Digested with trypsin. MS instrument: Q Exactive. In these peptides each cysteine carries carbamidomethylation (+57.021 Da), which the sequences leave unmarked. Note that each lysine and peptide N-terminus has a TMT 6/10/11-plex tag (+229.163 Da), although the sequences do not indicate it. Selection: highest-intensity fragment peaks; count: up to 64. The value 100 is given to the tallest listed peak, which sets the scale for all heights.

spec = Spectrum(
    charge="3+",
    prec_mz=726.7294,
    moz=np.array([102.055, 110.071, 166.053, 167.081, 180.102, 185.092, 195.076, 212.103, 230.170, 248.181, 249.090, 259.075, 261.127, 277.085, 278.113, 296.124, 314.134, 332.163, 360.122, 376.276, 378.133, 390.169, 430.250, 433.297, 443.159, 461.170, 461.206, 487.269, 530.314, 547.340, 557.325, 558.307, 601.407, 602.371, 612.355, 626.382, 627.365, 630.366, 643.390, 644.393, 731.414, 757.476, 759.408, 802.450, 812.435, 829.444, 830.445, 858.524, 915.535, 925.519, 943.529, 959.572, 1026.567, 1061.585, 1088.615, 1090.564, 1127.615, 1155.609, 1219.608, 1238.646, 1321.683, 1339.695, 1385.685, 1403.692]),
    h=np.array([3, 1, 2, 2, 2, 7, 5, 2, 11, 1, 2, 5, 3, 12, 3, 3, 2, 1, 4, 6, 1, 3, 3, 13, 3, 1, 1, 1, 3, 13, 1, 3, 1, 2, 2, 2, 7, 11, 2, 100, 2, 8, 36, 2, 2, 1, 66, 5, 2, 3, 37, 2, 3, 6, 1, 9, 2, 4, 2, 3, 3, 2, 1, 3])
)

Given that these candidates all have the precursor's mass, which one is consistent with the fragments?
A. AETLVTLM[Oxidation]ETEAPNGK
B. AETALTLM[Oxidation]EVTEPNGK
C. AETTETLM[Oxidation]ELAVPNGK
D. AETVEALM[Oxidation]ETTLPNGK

The peptide is AETVEALM[Oxidation]ETTLPNGK (D). Matched b and y ions stand at 5 for A, 5 for B, 5 for C and 15 for D.

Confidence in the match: 0.99
Explained peaks: y1 (376.276) | y2 (433.297) | y3 (547.340) | y4 (644.393) | y5 (757.476) | y6 (858.524) | y7 (959.572) | y8 (1088.615) | b2 (430.250) | b4 (630.366) | b5 (759.408) | b6 (830.445) | b7 (943.529) | b8 (1090.564) | b9 (1219.608) | y3-NH3 (530.314) | y4-H2O (626.382) | y4-NH3 (627.365) | b4-H2O (612.355) | b6-H2O (812.435) | b7-H2O (925.519) | b8-CH4SO (1026.567) | b9-CH4SO (1155.609) | b11-H2O (1403.692) | a4 (602.371) | a5 (731.414) | a6 (802.450) | a7 (915.535) | int(PN) (212.103) | int(M[Oxidation]E-CO) (249.090) | int(M[Oxidation]E-H2O) (259.075) | int(LM[Oxidation]) (261.127) | int(M[Oxidation]E) (277.085) | int(ALM[Oxidation]) (332.163) | int(M[Oxidation]ET-H2O) (360.122) | int(M[Oxidation]ET) (378.133) | int(LM[Oxidation]E) (390.169) | int(EALM[Oxidation]) (461.206) | Imm-E (102.055) | whole tag (230.170)